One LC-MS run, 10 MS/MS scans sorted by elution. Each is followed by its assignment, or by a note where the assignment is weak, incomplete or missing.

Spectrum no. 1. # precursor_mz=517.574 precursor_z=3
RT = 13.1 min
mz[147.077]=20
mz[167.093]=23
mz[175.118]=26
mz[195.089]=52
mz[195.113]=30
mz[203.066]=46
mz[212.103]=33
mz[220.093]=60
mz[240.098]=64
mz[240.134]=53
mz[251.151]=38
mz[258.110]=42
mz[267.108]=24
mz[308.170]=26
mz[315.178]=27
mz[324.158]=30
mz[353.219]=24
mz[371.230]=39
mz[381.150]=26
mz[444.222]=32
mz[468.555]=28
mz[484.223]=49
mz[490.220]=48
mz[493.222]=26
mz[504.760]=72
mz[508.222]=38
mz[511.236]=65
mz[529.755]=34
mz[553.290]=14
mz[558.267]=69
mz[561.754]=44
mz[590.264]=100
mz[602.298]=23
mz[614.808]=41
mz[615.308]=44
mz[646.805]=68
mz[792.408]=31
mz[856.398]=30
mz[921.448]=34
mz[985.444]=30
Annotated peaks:
175.12 y1 +R
508.22 y4 +EM[Oxidation]G
856.40 y7 +GYK
985.44 y8 +E
493.22 y8(2+)
561.75 y9(2+) +H
590.26 y10(2+) +G
646.81 y11(2+) +L
258.11 b2 +EQ
315.18 y3-64
444.22 y4-64
921.45 y8-64
484.22 y8-18(2+)
529.76 y9-64(2+)
558.27 y10-64(2+)
614.81 y11-64(2+)
240.10 b2-18
511.24 precursor-18(3+)
308.17 LGH internal
381.15 GHEG internal
615.31 y11-64(2+)+i
Likeliest peptide: EQLGHEGYKEM[Oxidation]GR selected as M+1
Reliability: 0.99
Calculated monoisotopic mass: 1548.6991 Da; Share of listed intensity explained: 57%

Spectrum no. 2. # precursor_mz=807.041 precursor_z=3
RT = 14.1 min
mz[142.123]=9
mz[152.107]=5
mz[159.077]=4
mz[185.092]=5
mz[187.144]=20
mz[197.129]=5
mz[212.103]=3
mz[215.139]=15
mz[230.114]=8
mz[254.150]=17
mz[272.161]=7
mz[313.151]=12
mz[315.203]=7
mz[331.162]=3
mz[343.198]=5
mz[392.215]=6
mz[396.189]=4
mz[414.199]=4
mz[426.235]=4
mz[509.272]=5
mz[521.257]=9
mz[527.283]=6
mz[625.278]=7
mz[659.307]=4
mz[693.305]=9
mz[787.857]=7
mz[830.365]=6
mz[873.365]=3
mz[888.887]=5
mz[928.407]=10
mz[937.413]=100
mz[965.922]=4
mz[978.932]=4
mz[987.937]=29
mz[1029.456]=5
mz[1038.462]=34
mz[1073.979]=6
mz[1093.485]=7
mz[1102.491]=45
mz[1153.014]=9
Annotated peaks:
392.22 y4
521.26 y5 +E
693.31 y7 +GD
830.37 y8 +H
787.86 y15(2+)
888.89 y17(2+) +SD
937.41 y18(2+) +P
987.94 y19(2+) +T
1038.46 y20(2+) +T
1073.98 y21(2+) +A
1153.01 y23(2+) +TG
215.14 b2 +LT
272.16 b3 +G
343.20 b4 +A
1102.49 b11
928.41 y18-18(2+)
978.93 y19-18(2+)
1029.46 y20-18(2+)
1093.49 y22-18(2+)
197.13 b2-18
254.15 b3-18
426.24 b5-18
527.28 b6-18
187.14 a2
315.20 a4
159.08 TG internal
185.09 PS internal
212.10 TGA-18 internal
230.11 TGA internal
331.16 TGAT internal
Likeliest peptide: LTGATTPSDEETRASAHGDESTGK selected as M+1
Reliability: 0.99
Calculated monoisotopic mass: 2417.0943 Da; Share of listed intensity explained: 87%

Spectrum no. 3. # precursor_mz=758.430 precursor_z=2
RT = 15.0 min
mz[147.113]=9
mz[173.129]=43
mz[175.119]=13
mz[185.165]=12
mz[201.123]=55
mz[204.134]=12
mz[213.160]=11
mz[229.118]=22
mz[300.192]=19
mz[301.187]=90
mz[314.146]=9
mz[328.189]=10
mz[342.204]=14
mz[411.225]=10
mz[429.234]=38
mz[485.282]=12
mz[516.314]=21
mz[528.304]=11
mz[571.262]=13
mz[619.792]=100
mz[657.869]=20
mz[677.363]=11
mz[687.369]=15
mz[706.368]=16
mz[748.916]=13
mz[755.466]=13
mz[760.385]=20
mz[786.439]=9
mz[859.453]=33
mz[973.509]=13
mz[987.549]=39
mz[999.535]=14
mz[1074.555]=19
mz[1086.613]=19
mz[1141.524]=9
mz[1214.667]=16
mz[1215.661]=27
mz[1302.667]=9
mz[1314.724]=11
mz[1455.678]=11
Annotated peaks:
147.11 y1 +K
204.13 y2 +G
301.19 y3 +P
516.31 y5 +SK
760.39 y7 +ED
859.45 y8 +V
987.55 y9 +K
1086.61 y10 +V
1215.66 y11 +E
1314.72 y12 +V
657.87 y12(2+)
201.12 b2 +TV
300.19 b3 +V
429.23 b4 +E
528.30 b5 +V
755.47 b7 +KV
999.54 b9 +ED
1214.67 b11 +SK
411.23 b4-18
173.13 a2
748.92 precursor-18(2+)
229.12 VE internal
328.19 VVE internal
Likeliest peptide: TVVEVKVEDSKPGK selected as M+1
Reliability: 0.99
Calculated monoisotopic mass: 1513.8352 Da; Share of listed intensity explained: 66%

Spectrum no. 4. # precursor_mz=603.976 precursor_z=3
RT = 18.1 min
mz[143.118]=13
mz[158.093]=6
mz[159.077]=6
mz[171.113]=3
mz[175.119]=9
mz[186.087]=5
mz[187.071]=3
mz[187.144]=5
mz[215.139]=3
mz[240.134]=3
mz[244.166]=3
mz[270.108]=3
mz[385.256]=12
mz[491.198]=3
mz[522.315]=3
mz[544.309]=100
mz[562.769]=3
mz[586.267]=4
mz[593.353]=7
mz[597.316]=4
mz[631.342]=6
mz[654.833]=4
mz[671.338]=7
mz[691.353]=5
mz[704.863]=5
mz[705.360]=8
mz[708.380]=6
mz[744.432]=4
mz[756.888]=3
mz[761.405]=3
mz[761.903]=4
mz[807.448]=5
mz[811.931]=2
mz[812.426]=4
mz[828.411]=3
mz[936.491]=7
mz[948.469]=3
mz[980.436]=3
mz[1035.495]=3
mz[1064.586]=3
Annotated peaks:
175.12 y1 +R
385.26 y3 +PI
522.32 y4 +H
593.35 y5 +A
708.38 y6 +D
807.45 y7 +V
936.49 y8 +E
1064.59 y9 +K
597.32 y10(2+) +E
654.83 y11(2+) +N[Deamidated]
705.36 y12(2+) +T
761.90 y13(2+) +L
812.43 y14(2+) +T
186.09 b2 +NA
691.35 y6-17
270.11 b3-17
158.09 a2
Likeliest peptide: NATLTN[Deamidated]EKEVDAHPIR selected as M+1
Reliability: 0.40
Other possibilities: N[Deamidated]ATLTNEKEVDAHPIR selected as M+1 (0.20); N[Deamidated]ATLTN[Deamidated]EKEVDAHPIR (0.20); N[Deamidated]ATLTN[Deamidated]EKEVDAHPLR (0.05)

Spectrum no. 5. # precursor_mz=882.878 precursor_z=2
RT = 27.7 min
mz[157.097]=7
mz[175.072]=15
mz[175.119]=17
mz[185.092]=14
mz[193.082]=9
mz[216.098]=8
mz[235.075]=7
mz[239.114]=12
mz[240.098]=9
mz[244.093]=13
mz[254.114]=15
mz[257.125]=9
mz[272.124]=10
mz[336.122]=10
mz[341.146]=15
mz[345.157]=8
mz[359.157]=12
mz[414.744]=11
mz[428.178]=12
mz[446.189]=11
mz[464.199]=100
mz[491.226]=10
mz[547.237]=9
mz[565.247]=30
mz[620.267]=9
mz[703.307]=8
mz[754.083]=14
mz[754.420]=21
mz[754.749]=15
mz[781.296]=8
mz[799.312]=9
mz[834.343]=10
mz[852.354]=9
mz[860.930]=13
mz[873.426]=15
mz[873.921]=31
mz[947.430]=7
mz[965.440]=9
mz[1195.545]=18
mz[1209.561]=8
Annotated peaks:
193.08 y2 +SS
464.20 y5 +PSS
565.25 y6 +T
799.31 y8 +SM[Oxidation]
491.23 b4
620.27 b5 +E
852.35 b7 +TM
965.44 b8 +L
175.07 y2-18
446.19 y5-18
547.24 y6-18
781.30 y8-18
345.16 b3-18
703.31 b6-18
834.34 b7-18
947.43 b8-18
157.10 PS-28 internal
185.09 PS internal
216.10 SQ internal
235.08 SM[Oxidation] internal
254.11 PSS-18 internal
257.13 QQ internal
272.12 PSS internal
336.12 SM[Oxidation]T internal
341.15 QET-18 internal
359.16 QET internal
Likeliest peptide: FSQQETMLSM[Oxidation]TPSSSS selected as M+1
Reliability: 0.90
Calculated monoisotopic mass: 1762.7390 Da; Share of listed intensity explained: 64%

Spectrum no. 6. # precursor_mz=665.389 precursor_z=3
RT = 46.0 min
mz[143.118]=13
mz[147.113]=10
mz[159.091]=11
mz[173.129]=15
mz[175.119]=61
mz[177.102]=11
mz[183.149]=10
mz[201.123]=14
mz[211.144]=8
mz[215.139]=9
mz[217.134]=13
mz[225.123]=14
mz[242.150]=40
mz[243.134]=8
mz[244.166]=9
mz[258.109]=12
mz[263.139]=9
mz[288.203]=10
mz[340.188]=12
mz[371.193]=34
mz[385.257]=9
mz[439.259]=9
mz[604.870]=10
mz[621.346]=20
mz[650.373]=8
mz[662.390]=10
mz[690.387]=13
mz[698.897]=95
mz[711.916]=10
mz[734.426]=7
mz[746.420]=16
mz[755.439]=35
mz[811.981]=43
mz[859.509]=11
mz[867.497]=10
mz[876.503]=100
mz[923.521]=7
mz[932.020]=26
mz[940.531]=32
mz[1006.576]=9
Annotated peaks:
175.12 y1 +R
859.51 y7
1006.58 y8 +F
650.37 y10(2+) +HR
698.90 y11(2+) +P
755.44 y12(2+) +L
811.98 y13(2+) +I
876.50 y14(2+) +E
940.53 y15(2+) +Q
242.15 b2 +IQ
371.19 b3 +E
690.39 y11-17(2+)
867.50 y14-18(2+)
932.02 y15-17(2+)
225.12 b2-17
183.15 LP-28 internal
211.14 LP internal
215.14 EI-28 internal
243.13 EI internal
258.11 QE internal
Likeliest peptide: IQEILPHRFPFLLVDR selected as M+1
Reliability: 0.99
Calculated monoisotopic mass: 1992.1309 Da; Share of listed intensity explained: 72%

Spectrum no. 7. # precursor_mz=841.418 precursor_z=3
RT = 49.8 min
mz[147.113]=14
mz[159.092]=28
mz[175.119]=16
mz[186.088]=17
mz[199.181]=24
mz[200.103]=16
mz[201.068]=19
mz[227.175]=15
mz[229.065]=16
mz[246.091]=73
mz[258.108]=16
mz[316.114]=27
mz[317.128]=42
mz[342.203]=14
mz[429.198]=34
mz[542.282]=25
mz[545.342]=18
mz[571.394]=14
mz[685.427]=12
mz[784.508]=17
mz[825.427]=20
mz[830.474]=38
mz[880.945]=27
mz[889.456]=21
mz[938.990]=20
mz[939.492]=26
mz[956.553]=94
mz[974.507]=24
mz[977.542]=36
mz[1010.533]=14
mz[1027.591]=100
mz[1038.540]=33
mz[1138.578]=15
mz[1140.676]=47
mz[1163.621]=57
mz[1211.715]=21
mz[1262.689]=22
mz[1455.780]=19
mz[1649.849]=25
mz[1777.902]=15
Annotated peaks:
147.11 y1 +K
545.34 y4 +REL
830.47 y7 +GLD
977.54 y8 +F
1163.62 y9 +W
1262.69 y10 +V
1649.85 y14
825.43 y14(2+)
1777.90 y15 +Q
889.46 y15(2+)
938.99 y16(2+) +V
974.51 y17(2+) +A
1038.54 y19(2+) +GA
1138.58 y21(2+) +AE
246.09 b2 +MN
317.13 b3 +A
880.95 y15-17(2+)
229.07 b2-17
186.09 NA internal
200.10 GAA internal
258.11 AEG internal
159.09 imm(W)
939.49 y16(2+)+i
Likeliest peptide: MNAEGAAVQGSGWVWFGLDRELK selected as M+1
Reliability: 0.99
Calculated monoisotopic mass: 2520.2220 Da; Share of listed intensity explained: 55%

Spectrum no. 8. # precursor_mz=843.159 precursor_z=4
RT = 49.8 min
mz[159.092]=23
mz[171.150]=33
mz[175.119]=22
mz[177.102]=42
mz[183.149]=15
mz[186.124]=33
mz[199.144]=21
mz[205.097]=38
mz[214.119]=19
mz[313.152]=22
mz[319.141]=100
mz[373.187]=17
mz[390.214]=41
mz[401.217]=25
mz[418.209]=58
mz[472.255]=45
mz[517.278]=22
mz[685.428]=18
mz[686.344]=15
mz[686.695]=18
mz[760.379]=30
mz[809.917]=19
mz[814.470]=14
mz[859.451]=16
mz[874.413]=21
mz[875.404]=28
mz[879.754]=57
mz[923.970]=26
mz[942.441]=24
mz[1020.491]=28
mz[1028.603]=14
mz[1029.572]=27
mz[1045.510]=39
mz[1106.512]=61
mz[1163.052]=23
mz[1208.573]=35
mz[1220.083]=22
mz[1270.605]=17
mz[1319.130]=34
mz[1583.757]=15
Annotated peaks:
175.12 y1 +R
401.22 y3 +PE
472.26 y4 +A
760.38 y6 +C[Carbamidomethyl]K
875.40 y7 +D
1045.51 y9 +GI
1208.57 y10 +Y
1583.76 y13 +FEV
942.44 y15(2+) +HY
1020.49 y17(2+) +GV
1106.51 y19(2+) +GD
1163.05 y20(2+) +L
1220.08 y21(2+) +N
1270.61 y22(2+) +T
1319.13 y23(2+) +P
879.75 y23(3+)
205.10 b2 +GF
319.14 b3 +N
418.21 b4 +V
517.28 b5 +V
177.10 a2
390.21 a4
171.15 VV-28 internal
186.12 NV-28 internal
199.14 VV internal
214.12 NV internal
313.15 PTN internal
Likeliest peptide: GFNVVVDPTNLGDGVHYFEVYGIDC[Carbamidomethyl]KAPER selected as M+2
Reliability: 0.98
Calculated monoisotopic mass: 3366.5979 Da; Share of listed intensity explained: 79%

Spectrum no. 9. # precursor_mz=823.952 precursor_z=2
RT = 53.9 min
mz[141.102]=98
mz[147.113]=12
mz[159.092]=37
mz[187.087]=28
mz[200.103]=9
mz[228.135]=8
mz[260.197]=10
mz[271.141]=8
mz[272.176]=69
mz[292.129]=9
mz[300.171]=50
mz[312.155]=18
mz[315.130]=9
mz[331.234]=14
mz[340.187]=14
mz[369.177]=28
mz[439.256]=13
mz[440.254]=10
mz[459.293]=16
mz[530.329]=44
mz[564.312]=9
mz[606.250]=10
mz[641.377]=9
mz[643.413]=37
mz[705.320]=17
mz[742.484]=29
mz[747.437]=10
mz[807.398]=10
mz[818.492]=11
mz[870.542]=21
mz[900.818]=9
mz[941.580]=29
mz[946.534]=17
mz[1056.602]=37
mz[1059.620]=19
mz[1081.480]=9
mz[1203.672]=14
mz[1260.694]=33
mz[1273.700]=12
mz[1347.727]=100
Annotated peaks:
147.11 y1 +K
260.20 y2 +L
331.23 y3 +A
459.29 y4 +Q
530.33 y5 +A
643.41 y6 +I
742.48 y7 +V
870.54 y8 +Q
941.58 y9 +A
1056.60 y10 +D
1203.67 y11 +F
1260.69 y12 +G
1347.73 y13 +S
300.17 b2 +LW
272.18 a2
200.10 AQ internal
228.14 QV internal
271.14 AQA internal
292.13 SGF internal
315.13 DAQ internal
159.09 imm(W)
Likeliest peptide: LWSGFDAQVIAQALK
Reliability: 0.99
Calculated monoisotopic mass: 1645.8828 Da; Share of listed intensity explained: 63%

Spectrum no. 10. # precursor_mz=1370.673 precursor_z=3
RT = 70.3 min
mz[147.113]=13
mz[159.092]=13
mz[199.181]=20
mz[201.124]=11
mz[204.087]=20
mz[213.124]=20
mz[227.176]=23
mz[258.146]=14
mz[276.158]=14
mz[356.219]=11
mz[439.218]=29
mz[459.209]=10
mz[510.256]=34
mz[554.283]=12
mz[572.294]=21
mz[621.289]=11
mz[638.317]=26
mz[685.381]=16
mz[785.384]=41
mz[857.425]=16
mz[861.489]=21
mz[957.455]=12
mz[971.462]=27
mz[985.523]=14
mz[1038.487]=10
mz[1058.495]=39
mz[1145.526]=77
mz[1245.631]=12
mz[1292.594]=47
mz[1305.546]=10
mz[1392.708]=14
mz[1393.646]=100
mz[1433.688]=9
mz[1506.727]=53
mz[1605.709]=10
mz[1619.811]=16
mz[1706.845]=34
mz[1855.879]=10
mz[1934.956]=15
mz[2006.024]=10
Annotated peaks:
147.11 y1 +K
276.16 y2 +E
439.22 y3 +Y
510.26 y4 +A
638.32 y5 +Q
785.38 y6 +F
971.46 y7 +W
1058.50 y8 +S
1145.53 y9 +S
1292.59 y10 +F
1393.65 y11 +T
1619.81 y13 +LI
1706.85 y14 +S
1934.96 y16 +DI
227.18 b2 +IL
356.22 b3 +E
572.29 b5 +SE
685.38 b6 +L
857.43 b8 +GD
985.52 b9 +K
1245.63 b11 +PY
1392.71 b12 +F
1855.88 b17
1038.49 b19(2+) +GY
258.15 y2-18
621.29 y5-17
554.28 b5-18
199.18 a2
201.12 IS internal
459.21 LESE internal
159.09 imm(W)
Likeliest peptide: ILESELGDKPYFGGDSFGYVDISLITFSSWFQAYEK selected as M+1
Reliability: 0.99
Calculated monoisotopic mass: 4107.9670 Da; Share of listed intensity explained: 82%

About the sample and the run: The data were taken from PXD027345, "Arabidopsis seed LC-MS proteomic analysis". Material from Arabidopsis thaliana was analysed. The study follows total protein levels in Arabidopsis seeds at five physiological stages of germination: dry seed and 6, 26, 48 and 72 hours after imbibition, each in three biological replicates. The proteome was compared with total and polysome-associated mRNA from the same extracts to test whether changes in polysome association precede changes in protein abundance. Recorded for this sample: strain: Columbia-0; material: germinating seeds; genotype: wild type; extract: total protein, chloroform/methanol precipitation, tryptic digest. Proteins were subjected to digestion with trypsin. Note that the data were acquired on Q Exactive HF with HCD fragmentation.